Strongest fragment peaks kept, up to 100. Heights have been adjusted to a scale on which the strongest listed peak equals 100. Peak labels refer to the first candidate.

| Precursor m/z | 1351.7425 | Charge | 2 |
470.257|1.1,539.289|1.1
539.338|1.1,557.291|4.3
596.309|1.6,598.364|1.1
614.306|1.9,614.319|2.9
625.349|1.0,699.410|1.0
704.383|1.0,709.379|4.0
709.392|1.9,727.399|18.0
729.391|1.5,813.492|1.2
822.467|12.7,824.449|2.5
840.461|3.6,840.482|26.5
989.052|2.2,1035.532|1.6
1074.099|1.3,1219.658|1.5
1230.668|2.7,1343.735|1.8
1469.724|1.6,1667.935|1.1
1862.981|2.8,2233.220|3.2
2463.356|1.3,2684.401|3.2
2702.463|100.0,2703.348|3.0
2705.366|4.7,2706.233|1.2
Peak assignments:
mz,ion
704.383,y6+
1035.532,y9+
1219.658,y11+
1862.981,y17+
2233.220,y21+
1230.668,y23++
470.257,b4+
557.291,b5+
614.319,b6+
727.399,b7+
840.482,b8+
1667.935,b16+
539.289,b5-H2O+
596.309,b6-H2O+
709.392,b7-H2O+
822.467,b8-H2O+
2702.463,parent+
Best candidate: EINLSGIIPGNYIVAIETTTQTINK
Probability correct: 90%
Runners-up: none in contention
Modified residues: none; Chemical formula: C120H200N30O40; Share of listed intensity explained: 82%; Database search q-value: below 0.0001; Species: Chryseobacterium nematophagum; Neutral mass: 2701.470 Da; Order not fixed by the main ion series: E1-I2, N3-L4, P9-V14, A15-I16, E17-T19, T20-K25

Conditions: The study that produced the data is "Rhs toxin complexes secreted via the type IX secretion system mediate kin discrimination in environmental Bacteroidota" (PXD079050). The sample material stems from Chryseobacterium nematophagum. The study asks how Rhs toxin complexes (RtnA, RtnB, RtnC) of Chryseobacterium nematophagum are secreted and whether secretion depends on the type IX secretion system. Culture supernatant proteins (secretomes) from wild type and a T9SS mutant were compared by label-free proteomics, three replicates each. Conditions of this sample: material: culture supernatant (secreted proteins); genotype: wild type; time: overnight culture; extract: TCA precipitation. Peptides were produced with trypsin as the protease. MS used: timsTOF HT.